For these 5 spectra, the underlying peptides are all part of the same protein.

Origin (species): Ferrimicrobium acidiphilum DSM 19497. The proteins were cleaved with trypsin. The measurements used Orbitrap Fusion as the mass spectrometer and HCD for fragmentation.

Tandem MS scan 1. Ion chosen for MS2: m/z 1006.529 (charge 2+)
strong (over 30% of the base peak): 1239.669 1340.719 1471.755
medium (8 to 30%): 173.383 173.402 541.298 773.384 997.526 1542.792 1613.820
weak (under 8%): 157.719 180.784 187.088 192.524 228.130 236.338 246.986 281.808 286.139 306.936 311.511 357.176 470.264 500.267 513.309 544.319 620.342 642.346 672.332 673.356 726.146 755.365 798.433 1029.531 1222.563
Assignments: 286.139 is b3, 357.176 is int LNE, 470.264 is b5, 541.298 is b6, 544.319 is y5, 620.342 is y11^2+, 672.332 is b7, 673.356 is y6, 755.365 is b8-18, 773.384 is b8, 997.526 is parent-18^2+, 1029.531 is y9, 1239.669 is y11, 1340.719 is y12, 1471.755 is y13, 1542.792 is y14, 1613.820 is y15
Hits:
  GEVLAAMTPLNELEANIAR, 99%

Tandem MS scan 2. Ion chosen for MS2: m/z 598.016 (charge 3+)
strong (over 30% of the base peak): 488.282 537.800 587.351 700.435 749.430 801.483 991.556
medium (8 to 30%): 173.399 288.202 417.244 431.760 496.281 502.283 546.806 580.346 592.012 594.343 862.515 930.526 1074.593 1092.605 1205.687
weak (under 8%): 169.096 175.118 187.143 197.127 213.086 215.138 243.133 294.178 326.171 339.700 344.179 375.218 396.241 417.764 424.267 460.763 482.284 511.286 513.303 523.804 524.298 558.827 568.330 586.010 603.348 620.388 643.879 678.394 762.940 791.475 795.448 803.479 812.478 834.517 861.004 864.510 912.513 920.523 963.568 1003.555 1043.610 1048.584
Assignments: 169.096 is b2, 175.118 is y1, 187.143 is int TL-28, 197.127 is int PV, 215.138 is int TL, 243.133 is int EL, 288.202 is y2, 294.178 is y5^2+, 326.171 is int PVE, 344.179 is int LET, 375.218 is b7^2+, 417.244 is y3, 424.267 is b4, 431.760 is b8^2+, 488.282 is y4, 496.281 is b9^2+, 513.303 is y9-18^2+, 537.800 is b10-18^2+, 546.806 is b10^2+, 587.351 is y5, 592.012 is parent-18^3+, 594.343 is b11-18^2+, 603.348 is b11^2+, 620.388 is b6, 643.879 is b12-18^2+, 678.394 is int PVRPVE, 700.435 is y6, 749.430 is b7, 762.940 is y13^2+, 801.483 is y7, 812.478 is y14^2+, 834.517 is a8, 861.004 is y15^2+, 862.515 is b8, 912.513 is y8-18, 930.526 is y8, 963.568 is a9, 991.556 is b9, 1043.610 is y9, 1074.593 is b10-18, 1092.605 is b10, 1205.687 is b11
Hits:
  APVRPVELETLVAELR, 99%

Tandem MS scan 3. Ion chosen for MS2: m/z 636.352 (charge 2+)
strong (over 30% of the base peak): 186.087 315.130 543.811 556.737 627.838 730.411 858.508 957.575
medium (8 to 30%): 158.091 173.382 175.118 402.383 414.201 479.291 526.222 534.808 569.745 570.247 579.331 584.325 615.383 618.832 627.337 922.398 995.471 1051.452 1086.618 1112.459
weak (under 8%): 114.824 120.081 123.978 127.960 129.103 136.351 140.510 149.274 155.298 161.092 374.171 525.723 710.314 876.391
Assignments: 158.091 is a2, 175.118 is y1, 186.087 is b2, 315.130 is b3, 414.201 is b4, 479.291 is y8^2+, 534.808 is y9-18^2+, 543.811 is y9^2+, 579.331 is y10^2+, 615.383 is y5, 627.838 is parent-17^2+, 730.411 is y6, 858.508 is y7, 957.575 is y8, 1086.618 is y9
Hits:
  NAEVKDELVVR, 99%

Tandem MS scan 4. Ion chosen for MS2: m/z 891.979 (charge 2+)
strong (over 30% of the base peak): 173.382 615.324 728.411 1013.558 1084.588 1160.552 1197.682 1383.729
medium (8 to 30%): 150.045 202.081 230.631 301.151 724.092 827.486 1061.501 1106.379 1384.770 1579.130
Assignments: 202.081 is b2, 301.151 is b3, 615.324 is y6, 728.411 is y7, 827.486 is y8, 1013.558 is y9, 1084.588 is y10, 1197.682 is y11, 1383.729 is y13
Hits:
  SNVVDALAWVLGAQSPR, 99%

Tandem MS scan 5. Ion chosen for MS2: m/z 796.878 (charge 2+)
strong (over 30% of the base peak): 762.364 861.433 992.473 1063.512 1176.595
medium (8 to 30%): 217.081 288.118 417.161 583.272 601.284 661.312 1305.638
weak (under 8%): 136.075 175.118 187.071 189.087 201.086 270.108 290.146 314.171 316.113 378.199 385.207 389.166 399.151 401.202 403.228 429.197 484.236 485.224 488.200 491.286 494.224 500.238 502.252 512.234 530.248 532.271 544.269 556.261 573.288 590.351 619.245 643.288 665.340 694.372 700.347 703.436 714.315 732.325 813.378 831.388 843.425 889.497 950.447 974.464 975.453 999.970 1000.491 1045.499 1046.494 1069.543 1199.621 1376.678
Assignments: 175.118 is y1, 187.071 is int DA, 189.087 is a2, 201.086 is int AE, 217.081 is b2, 270.108 is b3-18, 288.118 is b3, 290.146 is y2, 314.171 is int AEL, 316.113 is int DAE, 385.207 is int AELA, 389.166 is a4, 399.151 is b4-18, 403.228 is y3, 417.161 is b4, 429.197 is int DAEL, 502.252 is a5, 512.234 is b5-18, 530.248 is b5, 532.271 is y4, 573.288 is a6, 583.272 is b6-18, 601.284 is b6, 661.312 is y5, 714.315 is b7-18, 732.325 is b7, 762.364 is y6, 813.378 is b8-18, 831.388 is b8, 843.425 is y7-18, 861.433 is y7, 974.464 is y8-18, 975.453 is y8-17, 992.473 is y8, 1045.499 is y9-18, 1046.494 is y9-17, 1063.512 is y9, 1176.595 is y10, 1305.638 is y11, 1376.678 is y12
Hits:
  TDAELAMVTEELDR, 99%

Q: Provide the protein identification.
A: Chromosome partition protein Smc (smc1, A0A0D8FW87).

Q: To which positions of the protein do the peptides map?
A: SNVVDALAWVLGAQSPR (38-54), GEVLAAMTPLNELEANIAR (291-309), TDAELAMVTEELDR (310-323), APVRPVELETLVAELR (363-378), NAEVKDELVVR (416-426).

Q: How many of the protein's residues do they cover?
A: The peptides include 77 of the 1128 residues of the protein (7%).